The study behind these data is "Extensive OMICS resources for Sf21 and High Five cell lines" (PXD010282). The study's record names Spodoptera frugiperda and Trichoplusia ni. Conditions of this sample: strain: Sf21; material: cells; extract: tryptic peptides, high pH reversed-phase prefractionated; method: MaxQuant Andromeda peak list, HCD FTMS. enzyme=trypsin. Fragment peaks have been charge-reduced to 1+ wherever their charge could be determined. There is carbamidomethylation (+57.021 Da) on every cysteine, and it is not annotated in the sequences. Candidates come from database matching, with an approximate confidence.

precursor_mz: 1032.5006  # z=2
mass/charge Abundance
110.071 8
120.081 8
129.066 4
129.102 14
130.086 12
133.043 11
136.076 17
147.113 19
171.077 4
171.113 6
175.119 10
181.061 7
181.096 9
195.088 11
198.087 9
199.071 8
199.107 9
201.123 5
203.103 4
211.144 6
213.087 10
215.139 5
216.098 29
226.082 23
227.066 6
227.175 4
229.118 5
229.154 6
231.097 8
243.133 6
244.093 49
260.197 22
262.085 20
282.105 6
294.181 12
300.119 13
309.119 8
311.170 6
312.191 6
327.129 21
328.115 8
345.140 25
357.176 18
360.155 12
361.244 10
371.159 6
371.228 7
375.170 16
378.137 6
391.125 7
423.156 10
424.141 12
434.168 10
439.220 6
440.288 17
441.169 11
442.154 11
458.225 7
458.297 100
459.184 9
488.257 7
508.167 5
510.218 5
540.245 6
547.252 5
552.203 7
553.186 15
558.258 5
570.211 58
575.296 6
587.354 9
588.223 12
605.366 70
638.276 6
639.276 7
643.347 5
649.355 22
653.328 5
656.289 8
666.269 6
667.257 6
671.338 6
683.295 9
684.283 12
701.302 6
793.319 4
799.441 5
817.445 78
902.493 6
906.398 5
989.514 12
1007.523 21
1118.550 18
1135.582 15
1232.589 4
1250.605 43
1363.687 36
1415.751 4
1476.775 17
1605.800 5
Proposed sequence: ENTNELLDQW[+3.9949]PDFPTLK (prob. 90%)
Formula: C92H138N22O32
Monoisotopic mass: 2062.9848 Da
Error: +0.9 ppm
Share of listed intensity explained: 71%
Cleavages seen: 14 of 16
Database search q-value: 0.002
Neutral mass: 2062.987 Da
Residues whose order the peaks leave open: E1-N2, P11-D12
Fragment assignments: 147.11 is y1 +K, 260.20 is y2 +L, 361.24 is y3 +T, 458.30 is y4 +P, 605.37 is y5 +F, 817.45 is y7 +PD, 1007.52 is y8 +W[+3.9949], 1135.58 is y9 +Q, 1250.61 is y10 +D, 1363.69 is y11 +L, 1476.78 is y12 +L, 244.09 is b2 +EN, 345.14 is b3 +T, 459.18 is b4 +N, 588.22 is b5 +E, 129.10 is y1-H2O, 130.09 is y1-NH3, 440.29 is y4-H2O, 587.35 is y5-H2O, 799.44 is y7-H2O, 989.51 is y8-H2O, 1118.55 is y9-NH3, 1232.59 is y10-H2O, 226.08 is b2-H2O, 227.07 is b2-NH3, 327.13 is b3-H2O, 328.12 is b3-NH3, 441.17 is b4-H2O, 442.15 is b4-NH3, 570.21 is b5-H2O, 683.30 is b6-H2O, 684.28 is b6-NH3, 216.10 is a2, 171.11 is int(PT-CO), 181.10 is int(PT-H2O), 199.11 is int(PT), 201.12 is int(LD-CO), 213.09 is int(PD), 215.14 is int(TL), 227.18 is int(LL), 229.12 is int(LD), 243.13 is int(EL), 294.18 is int(PTL-H2O), 312.19 is int(PTL), 357.18 is int(NEL), 360.16 is int(PDF), 434.17 is int(DQW[+3.9949]), 458.23 is int(TNEL), 547.25 is int(LDQW[+3.9949]), 558.26 is int(PDFPT), 671.34 is int(PDFPTL), 120.08 is imm F